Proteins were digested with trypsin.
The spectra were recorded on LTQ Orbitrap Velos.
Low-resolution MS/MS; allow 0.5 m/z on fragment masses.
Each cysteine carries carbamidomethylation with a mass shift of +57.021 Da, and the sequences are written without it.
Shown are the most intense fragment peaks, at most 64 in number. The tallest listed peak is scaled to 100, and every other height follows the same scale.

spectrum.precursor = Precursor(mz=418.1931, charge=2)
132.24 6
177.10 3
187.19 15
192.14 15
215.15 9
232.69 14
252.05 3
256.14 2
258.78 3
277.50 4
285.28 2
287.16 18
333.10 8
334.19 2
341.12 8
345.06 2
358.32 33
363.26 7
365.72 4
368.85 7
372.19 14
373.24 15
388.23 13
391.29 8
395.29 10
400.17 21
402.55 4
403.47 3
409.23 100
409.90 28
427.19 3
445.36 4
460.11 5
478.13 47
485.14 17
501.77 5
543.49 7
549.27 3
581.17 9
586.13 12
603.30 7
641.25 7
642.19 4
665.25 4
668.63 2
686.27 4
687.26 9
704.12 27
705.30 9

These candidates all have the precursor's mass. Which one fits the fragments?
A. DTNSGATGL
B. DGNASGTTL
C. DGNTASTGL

Choose B, DGNASGTTL. b and y ions with a match: 2 for A, 12 for B and 5 for C.

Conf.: 0.99
Peak identities: 132.24 is y1, 391.29 is y4, 478.13 is y5, 549.27 is y6, 287.16 is b3, 358.32 is b4, 603.30 is b7, 704.12 is b8, 215.15 is y2-18, 373.24 is y4-18, 341.12 is b4-17, 427.19 is b5-18, 485.14 is b6-17, 586.13 is b7-17, 686.27 is b8-18, 687.26 is b8-17, 409.23 is precursor-18(2+), 705.30 is b8 13C